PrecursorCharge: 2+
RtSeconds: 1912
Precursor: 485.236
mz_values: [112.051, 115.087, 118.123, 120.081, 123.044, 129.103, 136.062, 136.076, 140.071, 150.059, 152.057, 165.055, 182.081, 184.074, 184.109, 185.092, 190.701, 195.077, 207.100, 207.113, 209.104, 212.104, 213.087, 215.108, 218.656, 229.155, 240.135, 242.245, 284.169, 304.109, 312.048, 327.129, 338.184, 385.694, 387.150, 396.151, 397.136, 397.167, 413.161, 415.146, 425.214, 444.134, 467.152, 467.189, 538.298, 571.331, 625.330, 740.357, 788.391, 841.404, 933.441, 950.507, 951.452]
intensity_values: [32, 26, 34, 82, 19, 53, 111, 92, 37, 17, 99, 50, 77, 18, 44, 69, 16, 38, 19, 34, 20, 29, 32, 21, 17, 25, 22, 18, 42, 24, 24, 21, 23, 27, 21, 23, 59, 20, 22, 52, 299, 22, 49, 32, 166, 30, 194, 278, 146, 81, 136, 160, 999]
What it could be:
1) QTDSISRY [0.99]
Calculated monoisotopic mass: 968.4563 Da
Share of listed intensity explained: 37%
Backbone bonds with an ion: 7 of 7
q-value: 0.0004
Source protein: Protein phosphatase 1 regulatory subunit 12A (PPP1R12A, O14974)
Residues: 883-890
Protein's organism: Homo sapiens
Precursor neutral mass: 968.457 Da
Order not fixed by the main ion series: none
Annotated peaks:
* 425.214 = y3
* 740.357 = y6
* 625.330 = y5
* 538.298 = y4
* 788.391 = b7
* 136.076 = immonium Y
* 841.404 = y7
* 182.081 = y1
* 415.146 = b4-NH3
* 213.087 = b2-NH3
* 212.104 = b2-H2O
* 385.694 = b7-H2O^2
* 338.184 = y2
* 327.129 = b3-H2O

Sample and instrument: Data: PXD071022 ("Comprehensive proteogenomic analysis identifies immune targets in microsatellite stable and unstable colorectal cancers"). Material from Homo sapiens was analysed. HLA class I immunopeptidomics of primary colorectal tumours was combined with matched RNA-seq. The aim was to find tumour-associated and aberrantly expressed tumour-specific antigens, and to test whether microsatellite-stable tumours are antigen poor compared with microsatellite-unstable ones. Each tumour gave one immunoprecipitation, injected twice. Sample details: material: primary tumor tissue (rectum); clinical group: rectum adenocarcinoma; extract: HLA class I peptides (W6/32 immunoprecipitation). No protease was used to prepare these peptides. Spectrometer: Orbitrap Ascend.